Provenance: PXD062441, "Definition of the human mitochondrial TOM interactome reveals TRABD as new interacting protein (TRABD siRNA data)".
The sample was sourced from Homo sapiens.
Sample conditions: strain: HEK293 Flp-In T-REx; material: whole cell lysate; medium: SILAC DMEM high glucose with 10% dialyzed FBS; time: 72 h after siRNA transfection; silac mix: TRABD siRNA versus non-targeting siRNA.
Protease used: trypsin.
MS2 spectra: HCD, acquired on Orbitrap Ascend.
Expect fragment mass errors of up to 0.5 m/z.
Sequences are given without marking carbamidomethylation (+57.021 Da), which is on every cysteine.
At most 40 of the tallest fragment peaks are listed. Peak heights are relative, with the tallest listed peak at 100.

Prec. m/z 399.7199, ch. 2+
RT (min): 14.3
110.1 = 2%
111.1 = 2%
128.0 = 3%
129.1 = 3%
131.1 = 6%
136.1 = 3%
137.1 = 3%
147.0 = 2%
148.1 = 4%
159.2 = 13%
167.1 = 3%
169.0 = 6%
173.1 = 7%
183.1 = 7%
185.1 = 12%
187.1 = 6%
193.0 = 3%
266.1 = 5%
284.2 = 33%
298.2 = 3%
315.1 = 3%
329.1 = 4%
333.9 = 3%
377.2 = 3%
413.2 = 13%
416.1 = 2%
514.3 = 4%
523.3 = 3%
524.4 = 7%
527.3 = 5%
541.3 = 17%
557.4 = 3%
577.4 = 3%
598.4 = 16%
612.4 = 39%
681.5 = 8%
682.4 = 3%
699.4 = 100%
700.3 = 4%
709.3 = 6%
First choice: VSAQEVR(+10.01), probability 99%
Elemental formula: C26[13C]6H57N7[15N]4O12
Calculated mass: 797.4271 Da
Intensity explained: 68%
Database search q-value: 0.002
Protein match: Ezrin (EZR, P15311)
Protein positions: 65-71
Species: Homo sapiens
Neutral mass: 797.425 Da
Order not fixed by the main ion series: none
Fragment assignments:
159.2	a2
167.1	y1-18
169.0	b2-18
185.1	y1
187.1	b2
266.1	y2-18
284.2	y2
413.2	y3
523.3	y4-18
541.3	y4
612.4	y5
699.4	y6
700.3	y6 M+1